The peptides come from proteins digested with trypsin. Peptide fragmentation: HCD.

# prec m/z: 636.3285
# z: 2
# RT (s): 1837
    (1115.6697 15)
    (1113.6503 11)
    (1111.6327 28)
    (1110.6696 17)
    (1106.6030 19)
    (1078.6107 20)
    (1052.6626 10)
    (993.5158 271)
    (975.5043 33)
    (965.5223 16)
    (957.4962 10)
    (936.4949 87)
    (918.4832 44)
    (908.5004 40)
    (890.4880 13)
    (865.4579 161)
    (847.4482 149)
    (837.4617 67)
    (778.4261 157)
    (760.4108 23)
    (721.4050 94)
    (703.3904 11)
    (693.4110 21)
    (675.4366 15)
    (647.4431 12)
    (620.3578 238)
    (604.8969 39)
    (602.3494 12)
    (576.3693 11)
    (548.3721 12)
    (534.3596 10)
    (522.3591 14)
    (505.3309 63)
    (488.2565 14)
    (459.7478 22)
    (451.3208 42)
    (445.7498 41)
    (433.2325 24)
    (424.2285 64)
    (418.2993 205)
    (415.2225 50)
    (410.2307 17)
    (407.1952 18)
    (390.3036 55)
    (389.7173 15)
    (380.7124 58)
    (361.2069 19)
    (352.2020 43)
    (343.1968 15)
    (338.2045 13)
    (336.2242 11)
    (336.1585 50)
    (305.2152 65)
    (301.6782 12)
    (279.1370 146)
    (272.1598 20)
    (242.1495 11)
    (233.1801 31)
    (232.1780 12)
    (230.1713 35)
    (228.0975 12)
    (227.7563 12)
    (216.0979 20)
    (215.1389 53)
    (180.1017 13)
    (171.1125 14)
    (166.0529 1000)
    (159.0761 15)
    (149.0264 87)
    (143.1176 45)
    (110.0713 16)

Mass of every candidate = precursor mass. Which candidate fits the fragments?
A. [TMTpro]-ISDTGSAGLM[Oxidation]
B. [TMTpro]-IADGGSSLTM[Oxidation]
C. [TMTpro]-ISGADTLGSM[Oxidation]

A, which is [TMTpro]-ISDTGSAGLM[Oxidation]. Match counts for b and y ions: 13 for A, 3 for B and 4 for C.

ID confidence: very strong, 99%
Identified fragments: y(1) = 166.0529; y(2) = 279.1370; y(3) = 336.1585; y(4) = 407.1952; b(1) = 418.2993; b(2) = 505.3309; b(3) = 620.3578; b(4) = 721.4050; b(5) = 778.4261; b(6) = 865.4579; b(7) = 936.4949; b(8) = 993.5158; b(9) = 1106.6030; y(2)-64 = 215.1389; y(3)-64 = 272.1598; y(4)-64 = 343.1968; b(3)-18 = 602.3494; b(4)-18 = 703.3904; b(5)-18 = 760.4108; b(6)-18 = 847.4482; b(7)-18 = 918.4832; b(8)-18 = 975.5043; a(1) = 390.3036; a(4) = 693.4110; a(6) = 837.4617; a(7) = 908.5004; a(8) = 965.5223; a(9) = 1078.6107; internal GL-28 = 143.1176; internal TG = 159.0761; internal GL = 171.1125; internal GSA = 216.0979; internal AGL = 242.1495; cleaved tag = 305.2152